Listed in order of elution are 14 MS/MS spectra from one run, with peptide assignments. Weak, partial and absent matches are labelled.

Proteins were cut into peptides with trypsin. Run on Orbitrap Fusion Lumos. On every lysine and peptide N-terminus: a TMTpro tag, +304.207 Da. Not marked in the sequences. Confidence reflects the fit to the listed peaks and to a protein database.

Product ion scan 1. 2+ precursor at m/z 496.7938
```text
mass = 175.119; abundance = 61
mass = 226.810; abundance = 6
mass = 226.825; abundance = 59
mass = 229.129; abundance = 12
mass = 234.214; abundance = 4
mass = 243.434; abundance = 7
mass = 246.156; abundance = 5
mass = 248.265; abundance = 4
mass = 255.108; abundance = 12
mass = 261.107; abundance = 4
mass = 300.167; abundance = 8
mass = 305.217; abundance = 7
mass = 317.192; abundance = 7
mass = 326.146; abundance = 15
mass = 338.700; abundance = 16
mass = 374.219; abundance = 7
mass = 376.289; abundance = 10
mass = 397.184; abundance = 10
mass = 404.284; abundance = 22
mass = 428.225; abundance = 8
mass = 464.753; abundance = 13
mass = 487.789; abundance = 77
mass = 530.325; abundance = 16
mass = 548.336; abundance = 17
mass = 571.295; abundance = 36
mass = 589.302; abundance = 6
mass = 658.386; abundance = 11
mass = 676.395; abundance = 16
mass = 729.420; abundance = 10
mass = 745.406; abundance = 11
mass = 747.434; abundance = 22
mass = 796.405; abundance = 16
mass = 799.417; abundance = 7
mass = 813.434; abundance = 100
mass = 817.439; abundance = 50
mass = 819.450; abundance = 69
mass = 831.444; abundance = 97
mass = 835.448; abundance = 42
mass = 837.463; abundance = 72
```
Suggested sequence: VASNAAR [unlikely]
Ions assigned: [(175.119, "y1"), (229.129, "y2-NH3"), (246.156, "y2"), (300.167, "y3-NH3"), (305.217, "intact tag"), (317.192, "y3"), (376.289, "a1"), (404.284, "b1"), (487.789, "precursor-H2O^2+"), (571.295, "y6-H2O"), (589.302, "y6"), (658.386, "b4-H2O"), (676.395, "b4"), (729.420, "b5-H2O"), (747.434, "b5")]

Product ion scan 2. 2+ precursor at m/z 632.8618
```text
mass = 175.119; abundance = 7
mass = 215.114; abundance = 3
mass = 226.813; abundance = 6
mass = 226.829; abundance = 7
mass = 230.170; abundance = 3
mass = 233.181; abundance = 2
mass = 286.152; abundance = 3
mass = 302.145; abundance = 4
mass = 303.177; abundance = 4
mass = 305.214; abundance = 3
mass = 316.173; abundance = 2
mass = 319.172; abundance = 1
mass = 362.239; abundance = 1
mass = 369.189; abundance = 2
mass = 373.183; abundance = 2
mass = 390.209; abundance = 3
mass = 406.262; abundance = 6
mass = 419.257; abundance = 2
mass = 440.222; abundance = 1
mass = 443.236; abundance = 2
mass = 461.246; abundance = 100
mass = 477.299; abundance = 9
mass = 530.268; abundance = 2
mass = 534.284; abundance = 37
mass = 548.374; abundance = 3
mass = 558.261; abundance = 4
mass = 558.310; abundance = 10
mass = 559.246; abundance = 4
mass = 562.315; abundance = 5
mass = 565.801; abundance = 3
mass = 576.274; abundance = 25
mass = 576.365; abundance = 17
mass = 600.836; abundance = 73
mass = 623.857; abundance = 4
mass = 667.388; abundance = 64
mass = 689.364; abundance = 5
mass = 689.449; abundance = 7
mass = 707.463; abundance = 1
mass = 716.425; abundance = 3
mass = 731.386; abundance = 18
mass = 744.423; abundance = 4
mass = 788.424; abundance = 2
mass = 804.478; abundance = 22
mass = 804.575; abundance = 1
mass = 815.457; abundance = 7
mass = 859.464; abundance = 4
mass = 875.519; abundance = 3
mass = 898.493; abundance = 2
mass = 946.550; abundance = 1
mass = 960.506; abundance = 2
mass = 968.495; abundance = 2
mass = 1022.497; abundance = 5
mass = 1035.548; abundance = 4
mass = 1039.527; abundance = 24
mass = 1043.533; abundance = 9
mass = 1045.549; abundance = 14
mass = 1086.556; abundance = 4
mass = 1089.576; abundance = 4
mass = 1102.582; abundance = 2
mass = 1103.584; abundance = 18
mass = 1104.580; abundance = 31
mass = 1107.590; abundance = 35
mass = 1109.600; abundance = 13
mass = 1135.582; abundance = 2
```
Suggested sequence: LASLDASQR [likely]
Ions assigned: [(175.119, "y1"), (286.152, "y2-NH3"), (303.177, "y2"), (305.214, "intact tag"), (373.183, "y3-NH3"), (390.209, "y3"), (443.236, "y4-H2O"), (461.246, "y4"), (548.374, "a3"), (558.261, "y5-H2O"), (559.246, "y5-NH3"), (576.274, "y5"), (576.365, "b3"), (623.857, "precursor-H2O^2+"), (689.449, "b4"), (804.478, "b5"), (875.519, "b6")]

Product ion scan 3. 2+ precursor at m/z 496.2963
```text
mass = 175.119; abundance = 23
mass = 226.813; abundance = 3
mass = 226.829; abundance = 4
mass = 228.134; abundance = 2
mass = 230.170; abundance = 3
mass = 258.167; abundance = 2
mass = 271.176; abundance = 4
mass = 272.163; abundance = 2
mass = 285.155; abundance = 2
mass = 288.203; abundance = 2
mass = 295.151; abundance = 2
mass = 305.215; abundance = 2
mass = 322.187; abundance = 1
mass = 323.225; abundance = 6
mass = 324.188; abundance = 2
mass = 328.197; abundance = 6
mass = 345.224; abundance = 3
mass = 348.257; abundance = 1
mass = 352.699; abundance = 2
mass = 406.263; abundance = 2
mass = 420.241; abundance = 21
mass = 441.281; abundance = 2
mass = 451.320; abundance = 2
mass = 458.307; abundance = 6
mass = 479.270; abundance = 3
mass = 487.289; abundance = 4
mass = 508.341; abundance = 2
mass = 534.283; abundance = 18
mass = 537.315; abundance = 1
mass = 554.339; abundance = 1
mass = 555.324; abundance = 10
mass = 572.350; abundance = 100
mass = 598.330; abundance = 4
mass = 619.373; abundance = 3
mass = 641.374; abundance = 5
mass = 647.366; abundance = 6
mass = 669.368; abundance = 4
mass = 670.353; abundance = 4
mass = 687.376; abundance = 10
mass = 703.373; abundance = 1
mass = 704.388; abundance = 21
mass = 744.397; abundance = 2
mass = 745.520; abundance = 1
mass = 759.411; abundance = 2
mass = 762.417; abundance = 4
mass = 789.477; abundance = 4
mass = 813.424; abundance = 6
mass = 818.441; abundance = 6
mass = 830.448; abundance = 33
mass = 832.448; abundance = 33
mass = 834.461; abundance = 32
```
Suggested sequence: DVGAGLR [unlikely]
Ions assigned: [(175.119, "y1"), (228.134, "internal VGA"), (271.176, "y2-NH3"), (285.155, "internal VGAG"), (288.203, "y2"), (305.215, "intact tag"), (328.197, "y3-NH3"), (345.224, "y3"), (420.241, "b1"), (487.289, "precursor-H2O^2+"), (555.324, "y6-NH3"), (572.350, "y6"), (619.373, "a4"), (647.366, "b4"), (704.388, "b5")]

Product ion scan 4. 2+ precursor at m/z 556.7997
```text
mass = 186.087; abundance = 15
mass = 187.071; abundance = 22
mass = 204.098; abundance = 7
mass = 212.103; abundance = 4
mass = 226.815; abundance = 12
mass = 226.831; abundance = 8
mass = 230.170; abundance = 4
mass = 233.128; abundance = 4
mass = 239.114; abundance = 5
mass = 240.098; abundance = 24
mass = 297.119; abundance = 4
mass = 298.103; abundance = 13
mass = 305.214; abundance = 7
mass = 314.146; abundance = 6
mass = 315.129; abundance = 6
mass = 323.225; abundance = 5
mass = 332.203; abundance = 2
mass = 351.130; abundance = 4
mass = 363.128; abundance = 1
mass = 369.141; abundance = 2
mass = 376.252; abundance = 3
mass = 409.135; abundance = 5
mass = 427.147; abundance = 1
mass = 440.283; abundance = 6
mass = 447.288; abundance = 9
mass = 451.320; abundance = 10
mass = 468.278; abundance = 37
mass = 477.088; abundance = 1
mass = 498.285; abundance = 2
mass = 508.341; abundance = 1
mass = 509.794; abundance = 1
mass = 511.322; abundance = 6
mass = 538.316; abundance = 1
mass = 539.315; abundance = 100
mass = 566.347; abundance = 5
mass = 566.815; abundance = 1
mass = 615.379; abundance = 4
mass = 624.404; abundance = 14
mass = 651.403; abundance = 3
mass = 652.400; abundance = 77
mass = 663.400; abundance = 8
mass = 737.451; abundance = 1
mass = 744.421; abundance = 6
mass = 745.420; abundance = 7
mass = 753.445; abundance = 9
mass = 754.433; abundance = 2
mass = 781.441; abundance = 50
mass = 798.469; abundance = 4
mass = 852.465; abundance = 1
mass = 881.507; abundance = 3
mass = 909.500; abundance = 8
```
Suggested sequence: YALEQQG [likely]
Ions assigned: [(186.087, "y2-H2O"), (187.071, "y2-NH3"), (204.098, "y2"), (305.214, "intact tag"), (314.146, "y3-H2O"), (315.129, "y3-NH3"), (440.283, "a1"), (468.278, "b1"), (511.322, "a2"), (539.315, "b2"), (624.404, "a3"), (652.400, "b3"), (753.445, "a4"), (781.441, "b4"), (881.507, "a5"), (909.500, "b5")]

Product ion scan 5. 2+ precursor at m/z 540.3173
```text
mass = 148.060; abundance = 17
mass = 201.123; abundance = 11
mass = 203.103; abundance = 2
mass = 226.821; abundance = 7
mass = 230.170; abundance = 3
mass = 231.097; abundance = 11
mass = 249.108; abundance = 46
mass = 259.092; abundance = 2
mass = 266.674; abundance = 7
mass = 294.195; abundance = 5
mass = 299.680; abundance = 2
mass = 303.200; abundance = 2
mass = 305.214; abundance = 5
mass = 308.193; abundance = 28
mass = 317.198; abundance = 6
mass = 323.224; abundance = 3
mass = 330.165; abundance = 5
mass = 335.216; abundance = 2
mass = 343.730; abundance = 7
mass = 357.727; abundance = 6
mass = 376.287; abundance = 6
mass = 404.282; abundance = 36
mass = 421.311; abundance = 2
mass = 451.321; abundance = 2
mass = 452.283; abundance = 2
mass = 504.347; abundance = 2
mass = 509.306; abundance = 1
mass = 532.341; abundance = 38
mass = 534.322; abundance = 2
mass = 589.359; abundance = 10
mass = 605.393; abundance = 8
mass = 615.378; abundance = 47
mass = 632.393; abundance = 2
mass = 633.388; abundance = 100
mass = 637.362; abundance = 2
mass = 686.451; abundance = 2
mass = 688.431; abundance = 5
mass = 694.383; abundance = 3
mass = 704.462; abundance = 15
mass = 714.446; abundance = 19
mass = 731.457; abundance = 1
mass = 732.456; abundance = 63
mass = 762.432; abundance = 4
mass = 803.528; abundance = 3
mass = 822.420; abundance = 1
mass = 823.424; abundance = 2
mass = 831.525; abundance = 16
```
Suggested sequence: VQTVVTE [probable]
Elemental formula: C41[13C]7H83N9[15N]2O16 | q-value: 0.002
Ions assigned: [(148.060, "y1"), (201.123, "internal TV"), (231.097, "y2-H2O"), (249.108, "y2"), (305.214, "intact tag"), (330.165, "y3-H2O"), (376.287, "a1"), (404.282, "b1"), (504.347, "a2"), (532.341, "b2"), (605.393, "a3"), (615.378, "b3-H2O"), (633.388, "b3"), (704.462, "a4"), (714.446, "b4-H2O"), (732.456, "b4"), (803.528, "a5"), (831.525, "b5")]

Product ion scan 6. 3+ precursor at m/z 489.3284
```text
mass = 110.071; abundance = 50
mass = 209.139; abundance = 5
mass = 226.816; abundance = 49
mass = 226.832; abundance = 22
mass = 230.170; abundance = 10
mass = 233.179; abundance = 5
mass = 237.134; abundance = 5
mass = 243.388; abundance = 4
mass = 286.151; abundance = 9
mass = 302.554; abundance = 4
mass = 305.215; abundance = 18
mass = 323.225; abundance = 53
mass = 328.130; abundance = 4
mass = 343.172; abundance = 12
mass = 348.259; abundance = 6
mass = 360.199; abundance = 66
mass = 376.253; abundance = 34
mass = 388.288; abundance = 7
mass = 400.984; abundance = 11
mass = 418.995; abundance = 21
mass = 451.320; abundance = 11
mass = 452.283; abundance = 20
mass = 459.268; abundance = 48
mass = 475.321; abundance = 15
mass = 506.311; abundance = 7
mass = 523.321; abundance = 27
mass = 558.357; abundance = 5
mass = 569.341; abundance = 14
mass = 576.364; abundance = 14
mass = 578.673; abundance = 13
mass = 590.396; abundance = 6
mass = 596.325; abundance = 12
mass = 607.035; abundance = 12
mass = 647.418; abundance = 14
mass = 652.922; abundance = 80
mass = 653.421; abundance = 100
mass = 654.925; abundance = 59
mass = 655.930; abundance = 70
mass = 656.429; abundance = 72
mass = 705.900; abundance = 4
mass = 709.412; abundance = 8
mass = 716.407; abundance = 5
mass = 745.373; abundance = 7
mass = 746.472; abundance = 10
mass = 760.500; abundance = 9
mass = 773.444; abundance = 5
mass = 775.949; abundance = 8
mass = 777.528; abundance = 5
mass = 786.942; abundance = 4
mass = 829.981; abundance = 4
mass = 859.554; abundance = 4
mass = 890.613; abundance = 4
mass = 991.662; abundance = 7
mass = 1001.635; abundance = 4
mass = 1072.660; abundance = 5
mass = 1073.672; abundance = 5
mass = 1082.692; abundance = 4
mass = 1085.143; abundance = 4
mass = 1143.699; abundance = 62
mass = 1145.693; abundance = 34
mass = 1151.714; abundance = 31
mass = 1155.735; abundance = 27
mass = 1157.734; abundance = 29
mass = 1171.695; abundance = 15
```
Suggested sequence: AVTLGLKR [probable]
Elemental formula: C54[13C]14H122N14[15N]4O16 | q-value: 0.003
Ions assigned: [(305.215, "intact tag"), (348.259, "a1"), (376.253, "b1"), (475.321, "b2"), (558.357, "b3-H2O"), (576.364, "b3"), (590.396, "y2-NH3"), (746.472, "b5"), (760.500, "y4-NH3"), (777.528, "y4"), (859.554, "b6"), (890.613, "y5"), (991.662, "y6")]

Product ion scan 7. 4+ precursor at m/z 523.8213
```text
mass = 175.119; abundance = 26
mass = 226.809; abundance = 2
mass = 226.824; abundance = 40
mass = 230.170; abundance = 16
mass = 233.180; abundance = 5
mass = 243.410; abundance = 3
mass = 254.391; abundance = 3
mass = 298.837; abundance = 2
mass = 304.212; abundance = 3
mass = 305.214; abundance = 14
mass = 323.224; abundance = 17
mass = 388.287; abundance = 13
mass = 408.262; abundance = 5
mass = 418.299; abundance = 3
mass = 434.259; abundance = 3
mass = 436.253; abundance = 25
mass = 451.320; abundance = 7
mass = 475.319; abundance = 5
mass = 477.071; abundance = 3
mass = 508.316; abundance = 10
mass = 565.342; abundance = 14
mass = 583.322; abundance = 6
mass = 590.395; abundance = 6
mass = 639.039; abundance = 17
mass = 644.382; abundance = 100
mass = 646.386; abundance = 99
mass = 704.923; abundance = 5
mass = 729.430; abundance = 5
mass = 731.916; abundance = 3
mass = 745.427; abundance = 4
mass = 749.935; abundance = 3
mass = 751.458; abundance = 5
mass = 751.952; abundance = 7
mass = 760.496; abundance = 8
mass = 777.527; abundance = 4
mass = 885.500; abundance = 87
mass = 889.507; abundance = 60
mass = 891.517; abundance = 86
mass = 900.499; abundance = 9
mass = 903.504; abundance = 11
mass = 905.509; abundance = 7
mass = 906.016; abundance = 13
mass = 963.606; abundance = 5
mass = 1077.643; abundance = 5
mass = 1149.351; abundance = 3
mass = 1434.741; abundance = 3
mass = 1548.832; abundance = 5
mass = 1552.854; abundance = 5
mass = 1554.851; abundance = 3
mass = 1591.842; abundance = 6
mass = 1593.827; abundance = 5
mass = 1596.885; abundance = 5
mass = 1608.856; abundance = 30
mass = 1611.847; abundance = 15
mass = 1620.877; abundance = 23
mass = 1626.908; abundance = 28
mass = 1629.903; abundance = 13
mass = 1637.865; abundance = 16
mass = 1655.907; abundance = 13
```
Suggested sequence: MFKNWGLKR [probable]
Elemental formula: C79[13C]21H161N19[15N]6O20S | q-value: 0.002
Ions assigned: [(175.119, "y1"), (304.212, "y2^2+"), (305.214, "intact tag"), (408.262, "a1"), (436.253, "b1"), (508.316, "b3^2+"), (565.342, "b4^2+"), (583.322, "b2"), (590.395, "y2-NH3"), (760.496, "y4-NH3"), (777.527, "y4"), (963.606, "y5"), (1077.643, "y6")]

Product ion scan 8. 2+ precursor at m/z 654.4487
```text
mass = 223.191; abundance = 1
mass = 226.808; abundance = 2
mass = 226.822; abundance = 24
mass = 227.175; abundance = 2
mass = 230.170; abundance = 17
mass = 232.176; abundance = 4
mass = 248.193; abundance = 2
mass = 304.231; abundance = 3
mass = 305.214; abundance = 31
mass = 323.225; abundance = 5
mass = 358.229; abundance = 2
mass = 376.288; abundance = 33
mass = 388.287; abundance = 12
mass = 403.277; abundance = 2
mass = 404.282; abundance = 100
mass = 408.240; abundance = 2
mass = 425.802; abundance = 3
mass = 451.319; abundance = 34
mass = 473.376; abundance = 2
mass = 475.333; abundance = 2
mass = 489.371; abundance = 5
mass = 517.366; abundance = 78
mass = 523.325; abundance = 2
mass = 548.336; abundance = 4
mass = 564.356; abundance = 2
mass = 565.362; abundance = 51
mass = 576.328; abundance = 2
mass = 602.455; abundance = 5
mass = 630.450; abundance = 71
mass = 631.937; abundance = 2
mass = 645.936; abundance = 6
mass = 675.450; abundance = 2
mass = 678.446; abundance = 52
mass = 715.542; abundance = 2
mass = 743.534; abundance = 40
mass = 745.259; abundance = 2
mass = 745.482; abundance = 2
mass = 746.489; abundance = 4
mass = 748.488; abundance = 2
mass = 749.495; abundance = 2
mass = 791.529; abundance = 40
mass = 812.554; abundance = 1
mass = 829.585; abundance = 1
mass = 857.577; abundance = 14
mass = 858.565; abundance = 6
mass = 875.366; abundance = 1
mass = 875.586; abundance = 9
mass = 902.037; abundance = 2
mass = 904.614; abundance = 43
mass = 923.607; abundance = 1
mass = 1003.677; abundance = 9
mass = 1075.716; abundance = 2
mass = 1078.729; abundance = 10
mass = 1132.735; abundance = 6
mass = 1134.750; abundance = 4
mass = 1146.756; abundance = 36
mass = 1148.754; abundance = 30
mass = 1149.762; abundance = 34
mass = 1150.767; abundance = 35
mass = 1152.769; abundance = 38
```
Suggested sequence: unassigned

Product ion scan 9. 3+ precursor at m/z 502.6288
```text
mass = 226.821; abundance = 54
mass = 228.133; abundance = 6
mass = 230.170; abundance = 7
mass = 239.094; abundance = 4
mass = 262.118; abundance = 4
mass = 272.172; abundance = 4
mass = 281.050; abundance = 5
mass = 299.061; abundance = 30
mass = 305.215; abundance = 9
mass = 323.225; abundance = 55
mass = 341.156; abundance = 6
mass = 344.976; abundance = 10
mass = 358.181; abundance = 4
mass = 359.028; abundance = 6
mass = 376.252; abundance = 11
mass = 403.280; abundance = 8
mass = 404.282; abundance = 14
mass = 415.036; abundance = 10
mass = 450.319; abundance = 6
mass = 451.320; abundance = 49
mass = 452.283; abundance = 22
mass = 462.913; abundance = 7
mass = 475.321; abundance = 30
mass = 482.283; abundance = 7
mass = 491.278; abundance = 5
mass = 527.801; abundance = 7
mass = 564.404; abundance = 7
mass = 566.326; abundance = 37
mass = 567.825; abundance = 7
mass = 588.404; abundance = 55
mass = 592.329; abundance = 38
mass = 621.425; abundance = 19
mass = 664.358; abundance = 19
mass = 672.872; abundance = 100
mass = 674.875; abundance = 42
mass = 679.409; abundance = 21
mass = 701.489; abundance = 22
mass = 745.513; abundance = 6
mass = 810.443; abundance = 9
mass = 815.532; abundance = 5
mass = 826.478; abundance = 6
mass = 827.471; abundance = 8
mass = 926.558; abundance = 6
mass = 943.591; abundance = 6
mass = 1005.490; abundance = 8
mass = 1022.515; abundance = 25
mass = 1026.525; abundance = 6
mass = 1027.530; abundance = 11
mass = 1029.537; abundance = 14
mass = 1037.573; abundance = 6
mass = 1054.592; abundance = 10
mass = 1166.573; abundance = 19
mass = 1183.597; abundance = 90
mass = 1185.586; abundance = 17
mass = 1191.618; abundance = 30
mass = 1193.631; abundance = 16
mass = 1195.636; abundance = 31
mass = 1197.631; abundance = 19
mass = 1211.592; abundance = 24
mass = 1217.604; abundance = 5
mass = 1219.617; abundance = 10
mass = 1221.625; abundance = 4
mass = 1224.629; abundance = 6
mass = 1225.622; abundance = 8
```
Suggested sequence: no reliable match
Several fragments fit a peptide of similar m/z: AVILNAGIK/3 at m/z 503.00, with y1 451.320, b2 475.321, y2 564.404, b3 588.404, y3 621.425, b4 701.489, b5 815.532, b7 943.591

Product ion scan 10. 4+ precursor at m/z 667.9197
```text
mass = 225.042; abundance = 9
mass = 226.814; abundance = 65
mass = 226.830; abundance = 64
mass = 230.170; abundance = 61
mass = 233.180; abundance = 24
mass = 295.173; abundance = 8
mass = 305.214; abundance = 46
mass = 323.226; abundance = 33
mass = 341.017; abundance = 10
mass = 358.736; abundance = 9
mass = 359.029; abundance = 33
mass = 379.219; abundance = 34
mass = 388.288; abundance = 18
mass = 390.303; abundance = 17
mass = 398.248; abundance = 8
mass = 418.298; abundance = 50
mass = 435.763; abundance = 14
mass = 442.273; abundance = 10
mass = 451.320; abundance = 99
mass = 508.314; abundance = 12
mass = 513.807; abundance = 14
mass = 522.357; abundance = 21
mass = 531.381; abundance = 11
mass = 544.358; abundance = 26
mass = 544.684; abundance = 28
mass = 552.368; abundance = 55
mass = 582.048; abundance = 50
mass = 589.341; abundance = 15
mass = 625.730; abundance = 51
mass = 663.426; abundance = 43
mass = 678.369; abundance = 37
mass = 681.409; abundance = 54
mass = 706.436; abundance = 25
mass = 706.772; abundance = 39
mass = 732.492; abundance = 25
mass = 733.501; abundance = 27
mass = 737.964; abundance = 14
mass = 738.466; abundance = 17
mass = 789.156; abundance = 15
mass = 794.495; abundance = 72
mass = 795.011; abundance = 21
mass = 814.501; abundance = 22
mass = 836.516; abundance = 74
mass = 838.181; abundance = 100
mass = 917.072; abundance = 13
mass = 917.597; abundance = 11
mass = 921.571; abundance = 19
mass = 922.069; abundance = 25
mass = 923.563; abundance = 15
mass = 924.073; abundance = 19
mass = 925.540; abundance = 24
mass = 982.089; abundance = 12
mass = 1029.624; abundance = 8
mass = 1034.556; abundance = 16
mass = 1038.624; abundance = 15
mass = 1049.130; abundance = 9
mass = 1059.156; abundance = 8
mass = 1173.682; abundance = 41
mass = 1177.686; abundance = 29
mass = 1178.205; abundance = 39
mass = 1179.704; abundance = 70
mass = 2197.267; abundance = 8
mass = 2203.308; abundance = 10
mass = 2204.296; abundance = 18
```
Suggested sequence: ISKKFNLMLETK [probable]
Elemental formula: C98[13C]28H214N20[15N]8O30S | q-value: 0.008
Ions assigned: [(305.214, "intact tag"), (390.303, "a1"), (418.298, "b1"), (451.320, "y1"), (544.358, "b6^3+"), (552.368, "y2"), (582.048, "b7^3+"), (625.730, "b8^3+"), (663.426, "b9^3+"), (681.409, "y3"), (706.436, "b10^3+"), (706.772, "b10^3+ isotope"), (794.495, "y4"), (925.540, "y5"), (1038.624, "y6"), (1059.156, "b10^2+")]

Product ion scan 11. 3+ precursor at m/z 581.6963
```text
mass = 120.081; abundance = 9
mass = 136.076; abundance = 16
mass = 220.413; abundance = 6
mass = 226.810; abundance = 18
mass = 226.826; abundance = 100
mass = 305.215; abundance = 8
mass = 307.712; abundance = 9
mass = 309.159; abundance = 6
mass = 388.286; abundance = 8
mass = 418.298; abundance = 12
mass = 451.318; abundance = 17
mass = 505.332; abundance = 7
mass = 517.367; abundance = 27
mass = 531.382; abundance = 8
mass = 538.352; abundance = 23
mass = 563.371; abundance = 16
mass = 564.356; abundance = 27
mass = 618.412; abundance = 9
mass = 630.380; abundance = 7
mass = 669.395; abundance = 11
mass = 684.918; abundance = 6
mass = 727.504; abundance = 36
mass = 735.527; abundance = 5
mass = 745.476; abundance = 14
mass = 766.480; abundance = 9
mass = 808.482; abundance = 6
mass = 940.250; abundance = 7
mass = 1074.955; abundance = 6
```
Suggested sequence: IVPLIAYMSK [probable]
Elemental formula: C70[13C]14H141N13[15N]4O19S | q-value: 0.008
Ions assigned: [(136.076, "Y immonium"), (305.215, "intact tag"), (418.298, "b1"), (451.318, "y1"), (517.367, "b2"), (538.352, "y2"), (669.395, "y3"), (727.504, "b4")]

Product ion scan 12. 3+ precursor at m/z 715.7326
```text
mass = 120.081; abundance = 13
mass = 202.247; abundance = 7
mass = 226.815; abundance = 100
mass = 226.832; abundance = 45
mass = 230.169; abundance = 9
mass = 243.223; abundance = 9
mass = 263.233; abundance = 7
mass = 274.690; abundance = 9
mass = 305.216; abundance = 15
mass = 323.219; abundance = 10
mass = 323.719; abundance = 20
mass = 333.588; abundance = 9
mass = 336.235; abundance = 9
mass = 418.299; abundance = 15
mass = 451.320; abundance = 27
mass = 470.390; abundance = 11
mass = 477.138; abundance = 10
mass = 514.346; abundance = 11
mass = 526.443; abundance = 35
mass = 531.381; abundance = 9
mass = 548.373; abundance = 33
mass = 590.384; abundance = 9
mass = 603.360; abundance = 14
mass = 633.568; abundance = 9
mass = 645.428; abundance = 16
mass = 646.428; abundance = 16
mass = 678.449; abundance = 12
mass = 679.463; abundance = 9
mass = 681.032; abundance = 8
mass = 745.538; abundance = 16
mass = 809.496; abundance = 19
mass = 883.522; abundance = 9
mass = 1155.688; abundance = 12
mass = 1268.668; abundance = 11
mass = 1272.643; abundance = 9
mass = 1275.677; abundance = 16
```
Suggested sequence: LIFMLDGGDFSPPK [likely]
Ions assigned: [(120.081, "F immonium"), (274.690, "y2^2+"), (305.216, "intact tag"), (323.219, "y3^2+"), (418.299, "b1"), (451.320, "y1"), (531.381, "b2"), (548.373, "y2"), (645.428, "y3"), (678.449, "b3"), (809.496, "b4")]

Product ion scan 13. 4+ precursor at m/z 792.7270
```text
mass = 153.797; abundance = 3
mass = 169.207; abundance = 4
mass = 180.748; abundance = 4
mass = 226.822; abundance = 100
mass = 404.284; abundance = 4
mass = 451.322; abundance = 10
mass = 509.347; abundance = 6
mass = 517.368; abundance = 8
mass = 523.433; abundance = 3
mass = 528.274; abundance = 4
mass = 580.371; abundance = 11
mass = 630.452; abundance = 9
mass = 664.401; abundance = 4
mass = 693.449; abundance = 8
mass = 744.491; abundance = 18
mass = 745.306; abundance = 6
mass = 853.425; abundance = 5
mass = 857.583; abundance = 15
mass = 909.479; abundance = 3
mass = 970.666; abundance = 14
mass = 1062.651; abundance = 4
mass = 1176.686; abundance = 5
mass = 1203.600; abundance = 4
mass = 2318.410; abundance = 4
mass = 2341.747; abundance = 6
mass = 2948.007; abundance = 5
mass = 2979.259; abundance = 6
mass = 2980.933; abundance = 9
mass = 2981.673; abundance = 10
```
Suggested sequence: VLINLLPNTPETVGIINQQLLEK [confident]
Elemental formula: C132[13C]14H249N31[15N]4O41 | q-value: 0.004
Ions assigned: [(404.284, "b1"), (451.322, "y1"), (517.368, "b2"), (580.371, "y2"), (630.452, "b3"), (693.449, "y3"), (744.491, "b4"), (857.583, "b5"), (970.666, "b6"), (1062.651, "y6"), (1176.686, "y7")]

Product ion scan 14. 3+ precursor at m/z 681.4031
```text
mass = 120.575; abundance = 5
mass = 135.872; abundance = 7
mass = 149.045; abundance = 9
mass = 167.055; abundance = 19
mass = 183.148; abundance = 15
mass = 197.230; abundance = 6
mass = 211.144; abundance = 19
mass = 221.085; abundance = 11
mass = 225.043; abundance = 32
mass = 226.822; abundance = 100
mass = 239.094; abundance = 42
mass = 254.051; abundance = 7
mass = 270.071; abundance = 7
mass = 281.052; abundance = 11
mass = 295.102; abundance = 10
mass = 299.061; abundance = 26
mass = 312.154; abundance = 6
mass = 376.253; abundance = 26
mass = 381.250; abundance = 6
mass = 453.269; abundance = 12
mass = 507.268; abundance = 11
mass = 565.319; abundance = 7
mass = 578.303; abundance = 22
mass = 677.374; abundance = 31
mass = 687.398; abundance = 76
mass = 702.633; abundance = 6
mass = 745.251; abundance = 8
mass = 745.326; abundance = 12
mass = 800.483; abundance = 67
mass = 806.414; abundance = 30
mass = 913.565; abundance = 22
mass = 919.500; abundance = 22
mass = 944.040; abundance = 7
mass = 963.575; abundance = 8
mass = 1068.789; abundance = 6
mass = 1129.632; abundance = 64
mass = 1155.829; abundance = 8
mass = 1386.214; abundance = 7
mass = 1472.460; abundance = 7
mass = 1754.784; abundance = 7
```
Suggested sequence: APVDLIPLLEVAGGAFR [confident]
Elemental formula: C89[13C]7H157N21[15N]2O25 | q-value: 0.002
Ions assigned: [(183.148, "internal IP-CO"), (211.144, "internal IP"), (312.154, "internal PVD"), (376.253, "b1"), (453.269, "internal PLLE"), (507.268, "y5"), (565.319, "y11^2+"), (578.303, "y6"), (677.374, "y7"), (687.398, "b4"), (800.483, "b5"), (806.414, "y8"), (913.565, "b6"), (919.500, "y9"), (1129.632, "y11")]